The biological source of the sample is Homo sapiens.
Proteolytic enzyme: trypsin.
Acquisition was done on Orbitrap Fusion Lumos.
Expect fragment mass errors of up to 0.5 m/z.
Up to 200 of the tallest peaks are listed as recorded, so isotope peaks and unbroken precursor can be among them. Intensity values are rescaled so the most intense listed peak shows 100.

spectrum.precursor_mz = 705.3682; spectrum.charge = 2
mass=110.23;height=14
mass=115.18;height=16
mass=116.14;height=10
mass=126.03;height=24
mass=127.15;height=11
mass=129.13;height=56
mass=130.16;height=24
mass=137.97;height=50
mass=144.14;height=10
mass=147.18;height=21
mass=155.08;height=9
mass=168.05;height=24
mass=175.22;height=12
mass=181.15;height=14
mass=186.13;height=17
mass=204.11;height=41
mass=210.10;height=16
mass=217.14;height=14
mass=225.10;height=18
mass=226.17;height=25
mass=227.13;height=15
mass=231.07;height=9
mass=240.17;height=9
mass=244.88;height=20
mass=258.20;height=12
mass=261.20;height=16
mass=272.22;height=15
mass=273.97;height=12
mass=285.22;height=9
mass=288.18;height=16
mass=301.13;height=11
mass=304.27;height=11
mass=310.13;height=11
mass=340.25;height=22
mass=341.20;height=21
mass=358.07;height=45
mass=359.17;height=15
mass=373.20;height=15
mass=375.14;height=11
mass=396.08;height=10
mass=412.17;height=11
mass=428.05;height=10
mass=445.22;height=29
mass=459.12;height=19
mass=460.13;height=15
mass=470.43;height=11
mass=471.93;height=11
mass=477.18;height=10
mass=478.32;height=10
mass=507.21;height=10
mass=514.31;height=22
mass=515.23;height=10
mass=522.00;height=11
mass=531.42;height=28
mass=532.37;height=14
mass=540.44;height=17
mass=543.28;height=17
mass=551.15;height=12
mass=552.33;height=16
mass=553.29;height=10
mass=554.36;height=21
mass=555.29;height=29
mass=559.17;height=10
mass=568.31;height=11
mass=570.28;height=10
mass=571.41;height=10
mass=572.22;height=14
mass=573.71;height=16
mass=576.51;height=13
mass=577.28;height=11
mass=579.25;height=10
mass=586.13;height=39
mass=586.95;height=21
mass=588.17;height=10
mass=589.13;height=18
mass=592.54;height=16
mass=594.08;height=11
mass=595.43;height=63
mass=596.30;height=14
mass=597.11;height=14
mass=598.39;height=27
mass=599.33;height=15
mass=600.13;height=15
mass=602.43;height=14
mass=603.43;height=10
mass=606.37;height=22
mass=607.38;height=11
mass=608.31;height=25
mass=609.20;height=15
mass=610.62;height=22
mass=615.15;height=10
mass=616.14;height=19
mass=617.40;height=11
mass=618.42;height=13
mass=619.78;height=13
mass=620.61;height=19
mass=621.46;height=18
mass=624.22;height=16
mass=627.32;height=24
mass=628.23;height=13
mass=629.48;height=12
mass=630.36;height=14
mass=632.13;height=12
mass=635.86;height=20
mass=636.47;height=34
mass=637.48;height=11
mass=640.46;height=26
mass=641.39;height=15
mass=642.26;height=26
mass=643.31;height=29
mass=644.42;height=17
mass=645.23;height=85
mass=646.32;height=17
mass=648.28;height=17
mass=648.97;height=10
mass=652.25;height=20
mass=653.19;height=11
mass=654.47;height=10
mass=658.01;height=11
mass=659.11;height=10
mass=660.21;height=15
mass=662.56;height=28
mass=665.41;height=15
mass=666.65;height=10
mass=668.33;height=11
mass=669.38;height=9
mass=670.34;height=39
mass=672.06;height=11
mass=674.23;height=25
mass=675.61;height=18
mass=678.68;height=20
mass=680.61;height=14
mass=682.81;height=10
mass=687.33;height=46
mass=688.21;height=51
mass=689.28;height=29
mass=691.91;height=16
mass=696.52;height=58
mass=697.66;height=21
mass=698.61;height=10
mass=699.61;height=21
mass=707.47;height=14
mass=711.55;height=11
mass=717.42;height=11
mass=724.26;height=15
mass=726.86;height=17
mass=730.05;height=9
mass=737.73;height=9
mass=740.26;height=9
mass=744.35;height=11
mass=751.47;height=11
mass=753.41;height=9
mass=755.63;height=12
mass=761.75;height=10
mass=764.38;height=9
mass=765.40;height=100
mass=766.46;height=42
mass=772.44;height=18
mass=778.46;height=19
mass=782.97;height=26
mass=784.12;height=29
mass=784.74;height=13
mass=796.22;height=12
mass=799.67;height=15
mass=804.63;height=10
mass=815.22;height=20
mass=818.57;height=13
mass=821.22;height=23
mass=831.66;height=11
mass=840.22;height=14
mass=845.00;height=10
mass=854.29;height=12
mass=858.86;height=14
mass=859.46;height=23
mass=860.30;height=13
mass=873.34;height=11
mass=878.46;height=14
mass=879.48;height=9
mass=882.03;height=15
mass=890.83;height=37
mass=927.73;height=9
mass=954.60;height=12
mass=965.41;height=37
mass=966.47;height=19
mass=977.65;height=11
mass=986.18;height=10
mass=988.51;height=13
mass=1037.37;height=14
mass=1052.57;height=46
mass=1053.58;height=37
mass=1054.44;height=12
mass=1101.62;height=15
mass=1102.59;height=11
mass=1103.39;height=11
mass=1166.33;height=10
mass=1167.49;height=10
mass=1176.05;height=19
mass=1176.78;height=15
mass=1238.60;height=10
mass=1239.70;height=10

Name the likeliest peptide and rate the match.
GYHSSLPNPRPGK
Match confidence: 99%

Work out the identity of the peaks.
129.13: y1-H2O
147.18: y1
186.13: y2-H2O
204.11: y2
301.13: y3
358.07: b3
359.17: b3 M+1
445.22: b4
554.36: y5
595.43: y11²⁺
645.23: b6
646.32: b6 M+1
668.33: y6
696.52: p-H2O²⁺
724.26: b7-H2O
765.40: y7
766.46: y7 M+1
878.46: y8
879.48: y8 M+1
965.41: y9
966.47: y9 M+1
1052.57: y10
1053.58: y10 M+1

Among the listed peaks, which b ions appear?
b3, b4 and b6.

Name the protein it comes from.
Semaphorin-7A (SEMA7A, O75326), residues 353 to 365.

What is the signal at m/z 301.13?
The ion at m/z 301.13 is y3, corresponding to the last 3 residues (PGK), charge 1+.